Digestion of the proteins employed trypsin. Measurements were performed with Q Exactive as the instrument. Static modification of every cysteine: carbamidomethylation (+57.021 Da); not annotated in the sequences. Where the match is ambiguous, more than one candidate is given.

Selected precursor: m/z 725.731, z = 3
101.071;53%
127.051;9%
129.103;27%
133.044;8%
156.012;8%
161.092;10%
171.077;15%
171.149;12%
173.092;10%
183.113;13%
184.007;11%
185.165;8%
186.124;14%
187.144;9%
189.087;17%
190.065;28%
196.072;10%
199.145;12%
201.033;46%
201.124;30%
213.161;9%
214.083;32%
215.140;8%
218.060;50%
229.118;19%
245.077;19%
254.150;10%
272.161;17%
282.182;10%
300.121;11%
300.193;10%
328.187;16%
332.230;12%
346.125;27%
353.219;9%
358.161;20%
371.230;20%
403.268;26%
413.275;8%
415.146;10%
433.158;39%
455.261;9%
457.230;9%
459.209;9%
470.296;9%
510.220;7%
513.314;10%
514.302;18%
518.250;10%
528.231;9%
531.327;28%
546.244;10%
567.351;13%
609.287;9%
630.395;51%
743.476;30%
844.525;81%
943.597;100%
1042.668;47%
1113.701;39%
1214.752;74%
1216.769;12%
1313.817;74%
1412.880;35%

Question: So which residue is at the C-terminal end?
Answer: That is lysine (K).

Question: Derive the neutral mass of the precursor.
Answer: Applying (m/z − 1.00728) × 3 yields 2174.171 Da.

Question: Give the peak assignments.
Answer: y3 at 332.230, y4 at 403.268, y5 at 531.327, y6 at 630.395, y7 at 743.476, y8 at 844.525, y9 at 943.597, y10 at 1042.668, y11 at 1113.701, y12 at 1214.752, y13 at 1313.817, y14 at 1412.880, b2 at 218.060, y1-H2O at 129.103, y5-NH3 at 514.302, a2 at 190.065, int ST-CO at 161.092, int ST-H2O at 171.077, int VV-CO at 171.149, int TA at 173.092, int VT-H2O at 183.113, int IV-CO at 185.165, int GK at 186.124, int TL-CO at 187.144, int ST at 189.087, int VV at 199.145, int VT at 201.124, int IV at 213.161, int TL at 215.140, int DI at 229.118, int ED at 245.077, int VTA-H2O at 254.150, int VTA at 272.161, int VVT-H2O at 282.182, int VVT at 300.193, int DIV at 328.187, int TED at 346.125, int EDI at 358.161, int VVTA at 371.230, int IVVT at 413.275, int STED at 433.158, int EDIV at 457.230, int TEDI at 459.209, imm Q at 101.071, imm C(cam) at 133.044

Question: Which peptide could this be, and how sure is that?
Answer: GCSTEDIVVTAVVTLVQAGKK, secure

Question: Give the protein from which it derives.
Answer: Phosphate acetyltransferase (HMPREF9195_00377, A0AA87NUD3, Treponema medium), residues 315 to 335.

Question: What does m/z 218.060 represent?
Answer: For m/z 218.060, the assignment is b2: the first 2 residues (GC), charge 1+.

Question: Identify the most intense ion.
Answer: You are looking at y9 at m/z 943.597, which corresponds to the last 9 residues (VTLVQAGKK), charge 1+.

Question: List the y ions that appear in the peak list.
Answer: y3, y4, y5, y6, y7, y8, y9, y10, y11, y12, y13 and y14.